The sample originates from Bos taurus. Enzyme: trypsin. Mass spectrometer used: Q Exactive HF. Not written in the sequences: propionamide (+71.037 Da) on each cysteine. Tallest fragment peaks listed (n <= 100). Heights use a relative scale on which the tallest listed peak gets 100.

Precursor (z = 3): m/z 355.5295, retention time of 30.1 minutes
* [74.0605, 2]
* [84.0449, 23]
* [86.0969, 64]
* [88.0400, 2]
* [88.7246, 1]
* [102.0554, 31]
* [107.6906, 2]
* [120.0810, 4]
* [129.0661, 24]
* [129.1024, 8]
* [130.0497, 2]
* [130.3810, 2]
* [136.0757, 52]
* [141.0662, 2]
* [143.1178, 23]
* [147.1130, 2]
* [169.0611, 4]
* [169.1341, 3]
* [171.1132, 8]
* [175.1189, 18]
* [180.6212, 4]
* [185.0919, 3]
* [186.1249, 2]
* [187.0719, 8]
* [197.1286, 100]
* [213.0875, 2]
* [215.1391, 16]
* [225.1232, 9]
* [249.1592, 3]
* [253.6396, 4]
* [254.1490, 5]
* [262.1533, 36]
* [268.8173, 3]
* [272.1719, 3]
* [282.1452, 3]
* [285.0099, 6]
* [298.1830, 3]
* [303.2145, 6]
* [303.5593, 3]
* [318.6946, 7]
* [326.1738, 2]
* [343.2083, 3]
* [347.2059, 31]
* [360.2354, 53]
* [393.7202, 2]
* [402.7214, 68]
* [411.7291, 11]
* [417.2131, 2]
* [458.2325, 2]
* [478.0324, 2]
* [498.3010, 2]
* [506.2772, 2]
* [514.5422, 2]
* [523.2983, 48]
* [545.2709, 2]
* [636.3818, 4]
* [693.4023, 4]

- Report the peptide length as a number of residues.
  9 amino acid residues.

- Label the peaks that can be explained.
  175.1189 y1+, 303.2145 y2+, 360.2354 y3+, 180.6212 y3++, 523.2983 y4+, 262.1533 y4++, 636.3818 y5+, 318.6946 y5++, 693.4023 y6+, 347.2059 y6++, 411.7291 y7++, 343.2083 y3-NH3+, 506.2772 y4-NH3+, 253.6396 y4-NH3++, 402.7214 y7-H2O++, 225.1232 b2-H2O+, 102.0554 a1+, 215.1391 a2+, 143.1178 internal-GL-CO, 169.0611 internal-EG-H2O, 171.1132 internal-GL, 186.1249 internal-GK, 187.0719 internal-EG, 84.0449 imm E-H2O, 86.0969 imm L/I, 136.0757 imm Y

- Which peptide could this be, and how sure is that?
  EIEGLYGKR
Match confidence: very high, 99%
Not ruled out: none close

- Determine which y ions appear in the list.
  y1, y2, y3, y4, y5, y6 and y7.